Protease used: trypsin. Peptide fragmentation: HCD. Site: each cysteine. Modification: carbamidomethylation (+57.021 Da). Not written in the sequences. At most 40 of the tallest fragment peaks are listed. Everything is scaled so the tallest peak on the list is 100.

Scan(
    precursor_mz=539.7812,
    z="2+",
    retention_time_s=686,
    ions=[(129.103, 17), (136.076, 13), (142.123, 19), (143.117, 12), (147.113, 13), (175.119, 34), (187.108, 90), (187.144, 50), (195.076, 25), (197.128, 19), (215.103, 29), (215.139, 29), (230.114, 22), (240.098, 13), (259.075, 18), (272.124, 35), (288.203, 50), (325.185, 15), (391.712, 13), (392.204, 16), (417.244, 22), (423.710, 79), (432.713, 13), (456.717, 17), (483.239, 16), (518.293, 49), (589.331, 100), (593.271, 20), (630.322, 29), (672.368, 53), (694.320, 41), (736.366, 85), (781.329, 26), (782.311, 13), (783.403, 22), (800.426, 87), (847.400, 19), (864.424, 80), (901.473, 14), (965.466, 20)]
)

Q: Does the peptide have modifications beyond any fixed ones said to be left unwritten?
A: Yes; oxidation on M4.

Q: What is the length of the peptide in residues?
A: The peptide has 9 residues.

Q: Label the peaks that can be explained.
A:
175.119 → y1
187.144 → a2
197.128 → b2-H2O
215.139 → b2
230.114 → int TQ
288.203 → y2
325.185 → b3-H2O
417.244 → y3
423.710 → y7-H2O 2+
432.713 → y7 2+
483.239 → y8 2+
518.293 → y4
589.331 → y5
672.368 → y6-CH4SO
736.366 → y6
800.426 → y7-CH4SO
847.400 → y7-NH3
864.424 → y7
901.473 → y8-CH4SO
965.466 → y8

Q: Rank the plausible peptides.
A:
  LTQM(+15.99)ATELR: very strong